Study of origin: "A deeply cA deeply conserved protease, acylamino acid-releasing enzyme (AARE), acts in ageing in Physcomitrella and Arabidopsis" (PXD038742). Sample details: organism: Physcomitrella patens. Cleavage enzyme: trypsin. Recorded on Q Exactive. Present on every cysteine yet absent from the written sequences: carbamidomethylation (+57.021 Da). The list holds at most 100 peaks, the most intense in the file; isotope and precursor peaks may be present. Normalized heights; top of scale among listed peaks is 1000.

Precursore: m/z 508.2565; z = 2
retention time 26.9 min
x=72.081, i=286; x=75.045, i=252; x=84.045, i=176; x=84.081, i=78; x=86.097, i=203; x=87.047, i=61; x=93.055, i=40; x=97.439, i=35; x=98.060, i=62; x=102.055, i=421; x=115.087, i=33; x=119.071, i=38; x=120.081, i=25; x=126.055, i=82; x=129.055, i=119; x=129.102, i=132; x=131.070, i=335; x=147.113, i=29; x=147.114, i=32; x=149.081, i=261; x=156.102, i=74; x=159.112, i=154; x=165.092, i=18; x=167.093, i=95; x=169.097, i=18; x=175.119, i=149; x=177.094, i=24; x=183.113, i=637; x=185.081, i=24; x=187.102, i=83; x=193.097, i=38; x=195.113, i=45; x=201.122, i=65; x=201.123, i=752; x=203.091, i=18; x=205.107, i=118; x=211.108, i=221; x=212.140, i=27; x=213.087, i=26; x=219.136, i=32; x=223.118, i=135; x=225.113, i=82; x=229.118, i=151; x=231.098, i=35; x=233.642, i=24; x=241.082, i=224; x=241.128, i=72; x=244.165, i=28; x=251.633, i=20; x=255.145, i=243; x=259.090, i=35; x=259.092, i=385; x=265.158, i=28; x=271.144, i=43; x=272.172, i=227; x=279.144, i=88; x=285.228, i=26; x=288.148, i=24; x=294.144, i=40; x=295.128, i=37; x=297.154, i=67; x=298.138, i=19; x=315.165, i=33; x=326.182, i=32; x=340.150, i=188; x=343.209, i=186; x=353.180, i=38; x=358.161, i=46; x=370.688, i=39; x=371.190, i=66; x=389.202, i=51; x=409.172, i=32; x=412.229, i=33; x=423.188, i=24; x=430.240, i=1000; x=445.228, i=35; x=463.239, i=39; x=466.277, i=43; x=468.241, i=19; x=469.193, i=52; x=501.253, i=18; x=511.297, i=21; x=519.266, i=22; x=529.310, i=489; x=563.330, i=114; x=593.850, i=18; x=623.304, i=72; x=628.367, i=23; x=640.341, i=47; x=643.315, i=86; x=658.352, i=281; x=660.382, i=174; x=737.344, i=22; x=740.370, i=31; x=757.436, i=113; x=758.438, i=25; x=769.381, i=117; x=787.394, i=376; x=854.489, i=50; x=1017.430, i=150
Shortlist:
1. EVEEVSAPR (99%)
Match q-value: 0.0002
Order not fixed by the main ion series: E1-V2
Labelled peaks: 175.119 y1; 272.172 y2; 343.209 y3; 430.240 y4; 529.310 y5; 265.158 y5^2; 658.352 y6; 787.394 y7; 229.118 b2; 358.161 b3; 255.145 y2-17; 326.182 y3-17; 412.229 y4-18; 511.297 y5-18; 640.341 y6-18; 769.381 y7-18; 211.108 b2-18; 340.150 b3-18; 469.193 b4-18; 102.055 a1; 201.123 a2; 169.097 int AP; 231.098 int EE-28; 241.082 int EE-18; 259.092 int EE; 72.081 imm(V); 84.045 imm(E-18)